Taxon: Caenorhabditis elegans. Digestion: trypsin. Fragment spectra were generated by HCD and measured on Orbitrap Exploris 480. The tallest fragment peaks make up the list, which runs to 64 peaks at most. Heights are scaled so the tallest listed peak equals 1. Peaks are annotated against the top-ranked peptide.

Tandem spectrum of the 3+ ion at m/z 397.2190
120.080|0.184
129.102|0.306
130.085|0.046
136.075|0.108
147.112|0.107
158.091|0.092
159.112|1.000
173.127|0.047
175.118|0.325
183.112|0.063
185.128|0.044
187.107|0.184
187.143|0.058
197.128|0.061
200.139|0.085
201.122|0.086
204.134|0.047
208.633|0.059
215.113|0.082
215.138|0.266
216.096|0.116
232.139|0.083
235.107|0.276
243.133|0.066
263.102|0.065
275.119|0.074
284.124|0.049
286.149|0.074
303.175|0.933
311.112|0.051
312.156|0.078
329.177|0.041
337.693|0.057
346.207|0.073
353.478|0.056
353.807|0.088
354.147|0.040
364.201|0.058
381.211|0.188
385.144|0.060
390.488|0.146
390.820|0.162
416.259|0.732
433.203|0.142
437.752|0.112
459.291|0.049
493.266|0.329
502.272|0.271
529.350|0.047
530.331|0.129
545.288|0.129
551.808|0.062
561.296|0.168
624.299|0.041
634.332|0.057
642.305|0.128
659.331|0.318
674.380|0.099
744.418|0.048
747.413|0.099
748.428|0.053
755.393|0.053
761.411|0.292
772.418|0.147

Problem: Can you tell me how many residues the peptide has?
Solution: Length: 10 residues.

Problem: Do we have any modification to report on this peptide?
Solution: None.

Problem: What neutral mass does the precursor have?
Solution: Taking the proton mass 1.00728 off the m/z and then multiplying by 3 gives 1188.635 Da.

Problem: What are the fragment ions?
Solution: y1-NH3 158.091; a2 159.112; y1 175.118; b2 187.107; y2-H2O 286.149; y5-NH3²⁺ 329.177; y5²⁺ 337.693; y6²⁺ 381.211; y3 433.203; y7²⁺ 437.752; y8-H2O²⁺ 493.266; y8²⁺ 502.272; y9²⁺ 551.808; y4 561.296; y5 674.380; y6 761.411

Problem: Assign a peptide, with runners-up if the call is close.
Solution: SVELSLKEER
Certainty: 99%

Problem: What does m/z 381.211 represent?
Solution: The ion y6²⁺ accounts for m/z 381.211: the last 6 residues (SLKEER), charge 2+.

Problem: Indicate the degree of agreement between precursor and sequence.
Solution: The theoretical value, m/z 397.2189, yields a relative error of +0.1 ppm.

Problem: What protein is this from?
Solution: Cns1/TTC4 wheel domain-containing protein (ttc-4, Q09974), residues 227 to 236.

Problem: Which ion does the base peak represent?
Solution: m/z 159.112 = a2; the first 2 residues (SV), charge 1+, minus CO.